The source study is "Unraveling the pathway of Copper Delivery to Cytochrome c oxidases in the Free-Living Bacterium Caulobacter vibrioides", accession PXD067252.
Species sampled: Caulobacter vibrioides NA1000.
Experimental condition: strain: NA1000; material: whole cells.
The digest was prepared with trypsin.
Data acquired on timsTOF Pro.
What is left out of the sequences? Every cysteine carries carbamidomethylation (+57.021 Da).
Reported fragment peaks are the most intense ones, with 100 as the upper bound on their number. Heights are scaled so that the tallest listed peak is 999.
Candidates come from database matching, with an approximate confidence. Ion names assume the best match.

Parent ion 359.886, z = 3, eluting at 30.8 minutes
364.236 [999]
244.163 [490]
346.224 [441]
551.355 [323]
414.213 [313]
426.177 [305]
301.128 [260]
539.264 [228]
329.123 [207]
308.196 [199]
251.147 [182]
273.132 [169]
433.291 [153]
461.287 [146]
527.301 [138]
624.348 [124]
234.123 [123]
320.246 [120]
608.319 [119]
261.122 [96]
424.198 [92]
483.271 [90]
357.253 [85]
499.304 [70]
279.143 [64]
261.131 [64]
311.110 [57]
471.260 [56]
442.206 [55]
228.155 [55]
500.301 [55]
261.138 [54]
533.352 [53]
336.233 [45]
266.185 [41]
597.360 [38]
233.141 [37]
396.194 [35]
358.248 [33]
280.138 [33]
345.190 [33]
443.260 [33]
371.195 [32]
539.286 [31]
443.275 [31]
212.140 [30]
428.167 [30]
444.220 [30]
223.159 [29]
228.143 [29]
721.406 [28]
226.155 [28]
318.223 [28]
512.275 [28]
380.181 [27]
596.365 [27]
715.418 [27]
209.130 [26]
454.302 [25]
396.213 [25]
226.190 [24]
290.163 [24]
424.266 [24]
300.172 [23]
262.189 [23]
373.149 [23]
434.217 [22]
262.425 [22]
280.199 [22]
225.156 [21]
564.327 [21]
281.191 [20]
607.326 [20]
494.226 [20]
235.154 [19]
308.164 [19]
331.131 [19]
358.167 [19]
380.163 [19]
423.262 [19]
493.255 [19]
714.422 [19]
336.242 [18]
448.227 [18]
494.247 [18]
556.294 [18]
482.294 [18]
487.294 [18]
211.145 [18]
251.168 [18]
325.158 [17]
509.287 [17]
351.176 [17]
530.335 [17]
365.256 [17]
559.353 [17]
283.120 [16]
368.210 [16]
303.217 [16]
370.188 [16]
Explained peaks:
244.163,y2 +PK
357.253,y3 +I
454.302,y4 +P
551.355,y5 +P
714.422,y6 +Y
364.236,b3 +LLH
527.301,b4 +Y
624.348,b5 +P
721.406,b6 +P
226.155,y2-H2O
346.224,b3-H2O
509.287,b4-H2O
336.242,a3
499.304,a4
308.196,int PPI
414.213,int LHY
471.260,int YPPI
Assignment: LLHYPPIPK
Est. probability: 95%
Could also be: none in contention
Molecular formula: C54H84N12O11
Calculated monoisotopic mass: 1076.6383 Da
Backbone bonds with an ion: 5 of 8
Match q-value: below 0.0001
Source protein: 2-oxoglutarate-dependent ethylene/succinate-forming enzyme (CCNA_00200, A0A0H3C4P2)
Residues: 172-180
Species: Caulobacter vibrioides
Neutral mass: 1076.636 Da